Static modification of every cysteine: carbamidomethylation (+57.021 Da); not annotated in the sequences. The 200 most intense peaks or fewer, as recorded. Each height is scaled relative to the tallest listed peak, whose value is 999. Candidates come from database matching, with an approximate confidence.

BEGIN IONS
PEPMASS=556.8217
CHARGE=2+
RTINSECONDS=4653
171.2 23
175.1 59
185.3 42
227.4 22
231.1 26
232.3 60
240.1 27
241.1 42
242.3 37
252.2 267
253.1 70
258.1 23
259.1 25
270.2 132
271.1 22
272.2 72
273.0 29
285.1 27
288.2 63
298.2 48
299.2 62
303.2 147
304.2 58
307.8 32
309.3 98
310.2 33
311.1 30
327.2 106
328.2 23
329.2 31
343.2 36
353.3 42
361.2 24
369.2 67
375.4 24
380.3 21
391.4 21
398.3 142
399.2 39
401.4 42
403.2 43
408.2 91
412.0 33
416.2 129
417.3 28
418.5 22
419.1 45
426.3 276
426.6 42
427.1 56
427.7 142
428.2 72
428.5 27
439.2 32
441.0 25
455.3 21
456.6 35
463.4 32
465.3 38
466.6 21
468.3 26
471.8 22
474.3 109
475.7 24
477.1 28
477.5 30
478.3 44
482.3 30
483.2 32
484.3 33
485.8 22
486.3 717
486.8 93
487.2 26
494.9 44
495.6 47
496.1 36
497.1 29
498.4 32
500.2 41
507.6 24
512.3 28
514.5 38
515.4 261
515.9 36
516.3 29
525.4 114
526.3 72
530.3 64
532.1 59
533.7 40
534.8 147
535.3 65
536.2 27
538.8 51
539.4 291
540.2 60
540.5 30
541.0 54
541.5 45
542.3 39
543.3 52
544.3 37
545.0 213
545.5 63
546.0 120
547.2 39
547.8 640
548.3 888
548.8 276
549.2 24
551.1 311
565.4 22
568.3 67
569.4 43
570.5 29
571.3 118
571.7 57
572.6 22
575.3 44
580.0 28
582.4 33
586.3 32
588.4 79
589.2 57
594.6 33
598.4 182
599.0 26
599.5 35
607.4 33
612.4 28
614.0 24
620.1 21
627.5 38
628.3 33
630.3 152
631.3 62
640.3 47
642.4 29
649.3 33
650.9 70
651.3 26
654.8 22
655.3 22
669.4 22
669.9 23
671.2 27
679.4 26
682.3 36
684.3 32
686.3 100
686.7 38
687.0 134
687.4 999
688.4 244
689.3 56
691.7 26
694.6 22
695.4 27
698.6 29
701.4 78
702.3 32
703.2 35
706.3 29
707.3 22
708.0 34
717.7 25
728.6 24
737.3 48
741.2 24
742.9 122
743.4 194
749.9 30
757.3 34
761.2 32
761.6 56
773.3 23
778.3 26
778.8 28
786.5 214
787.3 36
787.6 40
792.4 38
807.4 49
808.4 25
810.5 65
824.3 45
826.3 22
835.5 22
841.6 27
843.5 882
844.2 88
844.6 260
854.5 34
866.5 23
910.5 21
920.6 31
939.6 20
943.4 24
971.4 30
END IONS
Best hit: [+27.9949]-IKGVGDVIAGR
Match probability: 85%
Alternative assignments: none of these (confidence 15%)
Mods: formylation on the N-terminus | Formula: C48H85N15O15 | Theoretical neutral mass: 1111.6350 Da | Precursor mass error: -5.5 ppm | Source protein: Tr-type G domain-containing protein (AB1Y20_019518, A0AB34JRC3) | Precursor neutral mass: 1111.629 Da
Labelled peaks: {"232.3": "y2", "303.2": "y3", "416.2": "y4", "515.4": "y5", "630.3": "y6", "687.4": "y7", "786.5": "y8", "843.5": "y9", "486.3": "y10++", "270.2": "b2", "327.2": "b3", "426.3": "b4", "598.4": "b6", "810.5": "b8", "252.2": "b2-H2O", "309.3": "b3-H2O", "408.2": "b4-H2O", "465.3": "b5-H2O", "299.2": "a3", "398.3": "a4 or y4-H2O", "548.3": "p-H2O++", "417.3": "y4 isotope", "631.3": "y6 isotope", "688.4": "y7 isotope"}

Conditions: The sample was taken from Prymnesium parvum. Conditions of this sample: strain: 12B1; material: lyophilized cell pellet; extract: tryptic peptides (urea/SDS lysate). enzyme=trypsin. Spectra were recorded on Orbitrap Fusion using CID fragmentation. Low-resolution MS/MS; allow 0.5 m/z on fragment masses.